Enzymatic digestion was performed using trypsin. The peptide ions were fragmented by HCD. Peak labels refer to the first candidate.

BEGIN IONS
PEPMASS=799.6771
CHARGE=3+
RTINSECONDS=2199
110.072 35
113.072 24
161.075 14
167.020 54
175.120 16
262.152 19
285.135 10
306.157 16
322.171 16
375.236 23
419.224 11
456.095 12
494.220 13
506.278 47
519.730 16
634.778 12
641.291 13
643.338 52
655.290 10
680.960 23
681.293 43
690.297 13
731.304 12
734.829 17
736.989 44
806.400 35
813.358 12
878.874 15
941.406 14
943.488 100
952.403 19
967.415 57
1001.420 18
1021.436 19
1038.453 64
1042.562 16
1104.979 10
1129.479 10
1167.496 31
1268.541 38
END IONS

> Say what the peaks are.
{"immonium H": 110.072, "a2": 161.075, "y1": 175.120, "y2": 262.152, "PAH internal": 306.157, "y5++": 322.171, "y3": 375.236, "b5": 494.220, "y4": 506.278, "b6": 641.291, "y5": 643.338, "PAHFSD internal": 655.290, "y11-NH3++": 690.297, "y19+++": 736.989, "y6": 806.400, "y15++": 878.874, "y16++": 952.403, "b10": 1001.420, "y19++": 1104.979}

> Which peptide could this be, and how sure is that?
GMPAHFSDSAQ(deam)TEAC(cam)YHMLSR 99%